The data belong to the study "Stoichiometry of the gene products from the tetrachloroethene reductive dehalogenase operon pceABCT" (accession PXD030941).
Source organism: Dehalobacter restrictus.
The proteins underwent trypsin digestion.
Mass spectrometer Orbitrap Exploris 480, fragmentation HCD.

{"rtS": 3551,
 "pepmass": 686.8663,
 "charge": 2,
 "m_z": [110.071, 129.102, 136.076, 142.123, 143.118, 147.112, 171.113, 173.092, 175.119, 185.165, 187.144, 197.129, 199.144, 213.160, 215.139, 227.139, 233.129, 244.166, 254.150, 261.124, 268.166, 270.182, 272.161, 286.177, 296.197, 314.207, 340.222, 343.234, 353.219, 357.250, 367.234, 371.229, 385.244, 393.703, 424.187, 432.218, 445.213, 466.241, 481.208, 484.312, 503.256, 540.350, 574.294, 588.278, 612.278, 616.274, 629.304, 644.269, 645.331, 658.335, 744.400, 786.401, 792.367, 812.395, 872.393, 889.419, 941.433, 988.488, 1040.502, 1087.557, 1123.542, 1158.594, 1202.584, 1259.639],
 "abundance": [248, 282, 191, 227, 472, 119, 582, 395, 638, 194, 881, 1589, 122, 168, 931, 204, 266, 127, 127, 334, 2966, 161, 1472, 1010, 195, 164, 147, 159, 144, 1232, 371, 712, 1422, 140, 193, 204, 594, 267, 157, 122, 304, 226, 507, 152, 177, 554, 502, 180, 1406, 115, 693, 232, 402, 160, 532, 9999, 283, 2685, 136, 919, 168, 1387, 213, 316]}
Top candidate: ITAVVPYYGYAR
Assignment confidence: 0.99
Alternative assignments: n/a
Modified residues: none | Share of listed intensity explained: 82% | Bonds covered: 9 of 11 | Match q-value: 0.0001 | Source protein: Ribose-phosphate pyrophosphokinase (prs, A0A857DGK9) | Position in protein: 87-98 | Organism: Dehalobacter restrictus | Observed mass: 1371.718 Da | Stretches of unproven order: G9-A11
Ion assignments: {"imm Y": 136.076, "internal AV-CO": 143.118, "internal AV": 171.113, "internal TA": 173.092, "y1": 175.119, "a2": 187.144, "b2-H2O": 197.129, "internal VV": 199.144, "b2": 215.139, "internal PY-CO": 233.129, "internal TAV-H2O": 254.150, "internal PY": 261.124, "b3-H2O": 268.166, "internal AVV": 270.182, "internal TAV": 272.161, "b3": 286.177, "internal VVP": 296.197, "a4": 357.250, "b4-H2O": 367.234, "internal TAVV": 371.229, "b4": 385.244, "internal PYY": 424.187, "y7²⁺": 445.213, "y4": 466.241, "internal PYYG": 481.208, "b5": 484.312, "y5-NH3": 612.278, "y5": 629.304, "internal PYYGY": 644.269, "y6": 792.367, "y7-NH3": 872.393, "y7": 889.419, "y8": 988.488, "y9": 1087.557, "y10": 1158.594, "y11": 1259.639}
Apparently also in the isolation window: KLQGIGC(+57.02)TTENLVAAAAGER, charge 3, m/z 687.03; its peaks: y4 432.218, y5 503.256, b5 540.350, y6 574.294, y7 645.331, y8 744.400, b11 1202.584